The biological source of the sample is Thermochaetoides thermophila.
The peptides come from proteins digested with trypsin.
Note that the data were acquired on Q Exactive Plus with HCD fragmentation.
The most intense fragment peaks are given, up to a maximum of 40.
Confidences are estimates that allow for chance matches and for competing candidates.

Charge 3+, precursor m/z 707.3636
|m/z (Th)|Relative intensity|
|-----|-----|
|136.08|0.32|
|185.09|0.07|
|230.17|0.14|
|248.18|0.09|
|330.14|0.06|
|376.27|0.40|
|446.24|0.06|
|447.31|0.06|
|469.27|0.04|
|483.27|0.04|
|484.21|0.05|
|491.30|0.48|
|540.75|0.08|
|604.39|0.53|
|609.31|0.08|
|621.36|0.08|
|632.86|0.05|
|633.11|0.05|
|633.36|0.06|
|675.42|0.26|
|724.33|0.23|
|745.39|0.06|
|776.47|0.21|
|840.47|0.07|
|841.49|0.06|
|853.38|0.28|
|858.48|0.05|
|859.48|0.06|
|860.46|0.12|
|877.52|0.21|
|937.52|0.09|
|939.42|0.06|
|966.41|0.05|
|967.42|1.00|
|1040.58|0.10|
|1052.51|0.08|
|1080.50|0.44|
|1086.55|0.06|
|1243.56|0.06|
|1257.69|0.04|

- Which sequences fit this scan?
  (tmt)-TDYDENIYTTAIDK(tmt) - firm

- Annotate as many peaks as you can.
  imm Y 136.08
intact tag 230.17
y1 376.27
b2 446.24
y2 491.30
y3 604.39
b3 609.31
y4 675.42
b4 724.33
y5 776.47
b5 853.38
y6 877.52
a6 939.42
b6 967.42
y7 1040.58
a7 1052.51
b7 1080.50
b8 1243.56

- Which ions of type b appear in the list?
  b2, b3, b4, b5, b6, b7 and b8.

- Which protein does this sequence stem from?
  LsmAD domain-containing protein (CTHT_0015730, G0S224, Chaetomium thermophilum), residues 231 to 244.